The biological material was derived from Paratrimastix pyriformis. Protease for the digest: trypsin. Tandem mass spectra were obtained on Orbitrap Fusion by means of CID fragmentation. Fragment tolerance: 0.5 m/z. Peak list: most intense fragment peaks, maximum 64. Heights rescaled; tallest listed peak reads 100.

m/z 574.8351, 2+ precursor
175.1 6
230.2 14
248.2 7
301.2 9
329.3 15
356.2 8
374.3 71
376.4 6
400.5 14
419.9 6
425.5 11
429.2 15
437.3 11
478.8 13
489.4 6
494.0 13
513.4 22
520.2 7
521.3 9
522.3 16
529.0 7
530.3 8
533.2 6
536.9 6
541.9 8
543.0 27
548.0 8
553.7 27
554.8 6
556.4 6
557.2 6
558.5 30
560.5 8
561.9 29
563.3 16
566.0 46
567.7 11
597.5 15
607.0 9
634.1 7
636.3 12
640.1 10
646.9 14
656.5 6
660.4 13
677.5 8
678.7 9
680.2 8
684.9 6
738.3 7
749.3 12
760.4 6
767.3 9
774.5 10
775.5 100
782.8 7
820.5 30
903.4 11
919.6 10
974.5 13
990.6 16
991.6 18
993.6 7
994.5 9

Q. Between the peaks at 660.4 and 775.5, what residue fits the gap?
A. A difference of 115.1 is observed; it matches aspartate (D), residue mass 115.0.

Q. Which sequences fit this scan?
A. (tmt)-VALFDQAR, confident, 99%

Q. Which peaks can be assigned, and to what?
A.
ion	m/z
y(1)	175.1
y(3)	374.3
y(4)	489.4
y(5)	636.3
y(6)	749.3
y(7)	820.5
b(1)	329.3
b(2)	400.5
b(3)	513.4
b(4)	660.4
b(5)	775.5
b(6)	903.4
b(7)	974.5
y(3)-H2O	356.2
a(1)	301.2
prec-H2O²⁺	566.0